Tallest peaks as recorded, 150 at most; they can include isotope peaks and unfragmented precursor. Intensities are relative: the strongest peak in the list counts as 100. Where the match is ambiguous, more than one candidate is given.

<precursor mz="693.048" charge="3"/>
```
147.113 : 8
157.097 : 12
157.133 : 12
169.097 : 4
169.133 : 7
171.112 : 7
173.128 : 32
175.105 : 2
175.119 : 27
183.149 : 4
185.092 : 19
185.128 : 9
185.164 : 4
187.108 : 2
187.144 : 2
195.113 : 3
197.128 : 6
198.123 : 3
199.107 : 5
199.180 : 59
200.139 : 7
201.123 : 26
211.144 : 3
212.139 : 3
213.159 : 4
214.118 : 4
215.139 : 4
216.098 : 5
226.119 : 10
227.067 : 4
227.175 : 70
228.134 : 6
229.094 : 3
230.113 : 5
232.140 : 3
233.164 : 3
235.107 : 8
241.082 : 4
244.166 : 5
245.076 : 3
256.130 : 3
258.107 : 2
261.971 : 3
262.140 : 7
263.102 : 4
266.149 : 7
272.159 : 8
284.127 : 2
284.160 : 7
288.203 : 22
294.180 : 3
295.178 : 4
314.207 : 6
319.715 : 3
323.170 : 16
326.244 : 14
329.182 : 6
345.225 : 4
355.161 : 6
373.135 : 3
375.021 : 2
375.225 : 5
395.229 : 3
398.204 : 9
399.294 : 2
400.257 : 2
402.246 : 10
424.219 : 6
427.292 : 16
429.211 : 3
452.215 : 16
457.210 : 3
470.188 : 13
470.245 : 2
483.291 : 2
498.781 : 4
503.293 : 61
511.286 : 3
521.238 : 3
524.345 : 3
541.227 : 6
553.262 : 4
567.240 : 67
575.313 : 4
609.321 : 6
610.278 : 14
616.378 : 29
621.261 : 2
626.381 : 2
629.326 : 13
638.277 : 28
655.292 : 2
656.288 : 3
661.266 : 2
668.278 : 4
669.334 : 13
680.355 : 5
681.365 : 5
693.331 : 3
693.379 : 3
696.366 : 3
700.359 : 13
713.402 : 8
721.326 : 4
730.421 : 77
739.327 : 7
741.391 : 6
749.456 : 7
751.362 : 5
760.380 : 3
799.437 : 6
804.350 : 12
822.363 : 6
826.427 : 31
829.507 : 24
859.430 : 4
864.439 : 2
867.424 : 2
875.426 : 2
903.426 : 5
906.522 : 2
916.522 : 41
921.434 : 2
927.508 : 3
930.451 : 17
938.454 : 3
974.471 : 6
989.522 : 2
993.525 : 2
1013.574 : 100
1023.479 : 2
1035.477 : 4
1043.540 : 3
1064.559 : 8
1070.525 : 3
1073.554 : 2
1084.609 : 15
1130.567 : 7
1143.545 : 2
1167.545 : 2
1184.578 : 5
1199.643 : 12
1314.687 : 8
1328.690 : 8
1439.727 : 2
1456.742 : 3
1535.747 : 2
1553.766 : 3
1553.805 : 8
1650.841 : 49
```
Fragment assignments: 175.119 (y1), 288.203 (y2), 402.246 (y3), 503.293 (y4), 616.378 (y5), 730.421 (y6), 916.522 (y8), 1013.574 (y9), 1084.609 (y10), 1199.643 (y11), 1328.690 (y12), 1456.742 (y13), 1553.805 (y14), 1650.841 (y15), 227.175 (b2), 326.244 (b3), 427.292 (b4), 524.345 (b5), 749.456 (b7), 993.525 (b9), 1064.559 (b10), 713.402 (y6-NH3), 498.781 (y9-NH3 2+), 199.180 (a2), 399.294 (a4), 157.097 (PS-CO internal), 169.097 (AP internal), 171.112 (TP-CO internal), 173.128 (VT-CO internal), 185.092 (PS internal), 185.164 (LV-CO internal), 187.108 (SV internal), 187.144 (IT-CO internal), 195.113 (PP internal), 197.128 (IT-H2O internal), 198.123 (PQ-CO internal), 199.107 (TP internal), 200.139 (NI-CO internal), 201.123 (VT internal), 213.159 (LV internal), 214.118 (VN internal), 215.139 (IT internal), 216.098 (TN internal), 226.119 (PQ internal), 227.067 (ED-H2O internal), 228.134 (NI internal), 230.113 (QE-CO internal), 245.076 (ED internal), 256.130 (APS internal), 258.107 (QE internal), 266.149 (PSV-H2O internal), 284.127 (DAP internal), 284.160 (PSV internal), 314.207 (LVT internal), 323.170 (PPQ internal), 329.182 (NIT internal), 355.161 (PQE internal), 373.135 (QED internal), 395.229 (VTPP internal), 398.204 (PSVN internal), 424.219 (TPPQ internal), 452.215 (PPQE internal), 470.188 (PQED internal), 511.286 (PSVNI internal), 541.227 (PQEDA internal), 567.240 (PPQED internal), 638.277 (PPQEDA internal)
Match: ILVTPPQEDAPSVNITNIR
Probability: 99%
Modifications: none | Theoretical neutral mass: 2076.1215 Da | Backbone bonds with an ion: 16 of 18 | From protein: transketolase (TKT, A0A8P0P403) | Measured neutral mass: 2076.122 Da | Order not shown by the fragments: S12-V13

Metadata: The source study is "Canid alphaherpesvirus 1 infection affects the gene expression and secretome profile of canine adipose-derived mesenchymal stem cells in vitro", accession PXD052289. Taxon: Canis lupus familiaris. Sample conditions: material: secretome (conditioned medium) of adipose-derived mesenchymal stem cells; medium: DMEM low glucose. Proteins were digested with trypsin. Instrument for these spectra: Q Exactive Plus.